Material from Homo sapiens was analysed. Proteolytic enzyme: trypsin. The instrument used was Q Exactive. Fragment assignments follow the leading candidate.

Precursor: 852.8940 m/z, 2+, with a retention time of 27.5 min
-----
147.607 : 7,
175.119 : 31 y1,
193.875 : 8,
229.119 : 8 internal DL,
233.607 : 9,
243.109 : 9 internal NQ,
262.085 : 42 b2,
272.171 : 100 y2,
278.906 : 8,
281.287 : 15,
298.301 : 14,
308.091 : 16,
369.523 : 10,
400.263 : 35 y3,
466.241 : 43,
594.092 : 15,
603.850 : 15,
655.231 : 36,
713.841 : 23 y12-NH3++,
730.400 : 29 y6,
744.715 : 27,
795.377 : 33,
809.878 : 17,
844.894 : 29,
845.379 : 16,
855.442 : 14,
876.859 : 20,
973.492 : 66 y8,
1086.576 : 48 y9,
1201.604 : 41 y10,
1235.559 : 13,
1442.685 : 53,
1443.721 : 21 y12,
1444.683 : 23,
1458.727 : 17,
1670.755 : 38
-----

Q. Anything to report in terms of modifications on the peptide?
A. Yes. What should be reported: carbamidomethylation on C2 and carbamidomethylation on C9.

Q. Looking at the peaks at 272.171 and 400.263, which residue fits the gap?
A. The difference is 128.092, which corresponds to lysine (K), residue mass 128.095.

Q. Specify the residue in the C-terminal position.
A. R = arginine.

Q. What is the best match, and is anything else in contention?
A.
#1 TC[+57.0215]NQDLNEC[+57.0215]GLKPR, probability 0.99

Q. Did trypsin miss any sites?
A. Zero missed sites.

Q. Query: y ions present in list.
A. y1, y2, y3, y6, y8, y9, y10 and y12.

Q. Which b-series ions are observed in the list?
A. b2.

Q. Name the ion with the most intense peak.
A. m/z: 272.171 | Ion: y2 | Description: the last 2 residues (PR), charge 1+